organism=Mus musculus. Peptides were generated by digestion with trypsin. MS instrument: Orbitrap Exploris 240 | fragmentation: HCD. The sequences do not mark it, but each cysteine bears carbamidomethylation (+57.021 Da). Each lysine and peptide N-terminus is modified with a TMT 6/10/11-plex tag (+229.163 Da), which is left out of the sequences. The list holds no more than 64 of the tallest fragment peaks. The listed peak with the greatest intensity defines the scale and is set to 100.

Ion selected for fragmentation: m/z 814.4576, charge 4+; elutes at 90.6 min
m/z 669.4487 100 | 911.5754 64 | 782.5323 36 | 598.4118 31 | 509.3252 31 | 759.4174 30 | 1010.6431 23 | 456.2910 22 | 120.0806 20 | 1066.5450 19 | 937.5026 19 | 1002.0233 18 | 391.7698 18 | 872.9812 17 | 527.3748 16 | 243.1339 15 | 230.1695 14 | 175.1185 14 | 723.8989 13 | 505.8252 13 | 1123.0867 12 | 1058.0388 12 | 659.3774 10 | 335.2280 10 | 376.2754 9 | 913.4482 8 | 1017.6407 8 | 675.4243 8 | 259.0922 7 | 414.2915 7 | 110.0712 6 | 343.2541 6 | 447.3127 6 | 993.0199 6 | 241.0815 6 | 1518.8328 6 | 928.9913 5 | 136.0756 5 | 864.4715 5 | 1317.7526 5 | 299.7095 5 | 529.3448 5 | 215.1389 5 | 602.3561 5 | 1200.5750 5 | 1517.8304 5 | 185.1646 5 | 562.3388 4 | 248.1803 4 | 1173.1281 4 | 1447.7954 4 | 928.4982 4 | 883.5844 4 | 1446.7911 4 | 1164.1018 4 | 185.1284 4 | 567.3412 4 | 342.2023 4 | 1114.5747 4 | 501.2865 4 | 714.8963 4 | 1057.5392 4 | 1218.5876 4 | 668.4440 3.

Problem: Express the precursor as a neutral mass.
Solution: Taking the proton mass 1.00728 off the m/z and then multiplying by 4 gives 3253.801 Da.

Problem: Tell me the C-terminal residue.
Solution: Arginine, symbol R.

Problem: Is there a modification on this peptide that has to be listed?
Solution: The answer is no.

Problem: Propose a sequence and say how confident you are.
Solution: IAIAALEVLEEENLAENADKMGAILR
How sure: 0.99

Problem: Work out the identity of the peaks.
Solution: y1 (175.12); y5 (529.34); y7 (1017.64); y7^2+ (509.33); y9^2+ (602.36); y10 (1317.75); y10^2+ (659.38); y11 (1446.79); y11^2+ (723.90); y12 (1517.83); y12^2+ (759.42); y14^2+ (872.98); y15^2+ (937.50); y16^2+ (1002.02); y17^2+ (1066.55); y18^2+ (1123.09); b1 (343.25); b2 (414.29); b3 (527.37); b4 (598.41); b5 (669.45); b6 (782.53); b7 (911.58); b8 (1010.64); y11-H2O^2+ (714.90); y14-NH3^2+ (864.47); y15-H2O^2+ (928.50); y15-NH3^2+ (928.99); y16-H2O^2+ (993.02); y17-H2O^2+ (1057.54); y17-NH3^2+ (1058.04); y18-NH3^2+ (1114.57); y19-NH3^2+ (1164.10); a7 (883.58); internal AI (185.13); internal LE-CO (215.14); internal EE-H2O (241.08); internal LE (243.13); internal EE (259.09); internal LEV (342.20); whole tag (230.17); y11 M+1 (1447.80); y12 M+1 (1518.83)
Likely also present: VGDPAEDFGTFFSAVIDAK, 3+, precursor 815.43. Ions: y1 (376.28); y2 (447.31); b3 (501.29); y3 (562.34); y4 (675.42); b7 (913.45); b10 (1218.59)